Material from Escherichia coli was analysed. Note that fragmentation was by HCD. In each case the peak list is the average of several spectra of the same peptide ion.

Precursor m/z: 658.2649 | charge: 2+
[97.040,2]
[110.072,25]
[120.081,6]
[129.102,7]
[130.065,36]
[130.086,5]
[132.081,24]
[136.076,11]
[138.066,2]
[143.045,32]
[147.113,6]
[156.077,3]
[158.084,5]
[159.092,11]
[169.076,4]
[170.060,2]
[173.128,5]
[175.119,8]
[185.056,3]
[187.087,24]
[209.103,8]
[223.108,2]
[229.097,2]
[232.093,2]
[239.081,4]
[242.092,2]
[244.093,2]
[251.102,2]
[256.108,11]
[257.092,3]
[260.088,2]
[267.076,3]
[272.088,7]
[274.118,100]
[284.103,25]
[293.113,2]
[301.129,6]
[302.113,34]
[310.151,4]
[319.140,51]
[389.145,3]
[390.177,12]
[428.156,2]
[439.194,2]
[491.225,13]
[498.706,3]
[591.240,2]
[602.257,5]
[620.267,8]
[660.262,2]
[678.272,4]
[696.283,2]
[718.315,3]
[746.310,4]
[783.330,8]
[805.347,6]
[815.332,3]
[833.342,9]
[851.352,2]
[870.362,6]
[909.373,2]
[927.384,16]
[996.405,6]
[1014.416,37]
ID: DWSGSYETAHY
Posterior probability: 0.99
Intensity explained: 62%; Bond coverage: 8 of 10; From protein: Tryptophan synthase beta chain (trpB, P0A879); Organism: Escherichia coli
Peaks accounted for: 319.140 -> y2, 390.177 -> y3, 491.225 -> y4, 620.267 -> y5, 783.330 -> y6, 870.362 -> y7, 927.384 -> y8, 1014.416 -> y9, 302.113 -> b2, 389.145 -> b3, 301.129 -> y2-H2O, 602.257 -> y5-H2O, 909.373 -> y8-H2O, 996.405 -> y9-H2O, 498.706 -> y9-H2O²⁺, 284.103 -> b2-H2O, 428.156 -> b4-H2O, 274.118 -> a2, 209.103 -> int AH, 223.108 -> int SY-CO, 232.093 -> int SGS, 251.102 -> int SY, 293.113 -> int YE, 310.151 -> int TAH, 439.194 -> int ETAH, 110.072 -> immonium H, 136.076 -> immonium Y, 159.092 -> immonium W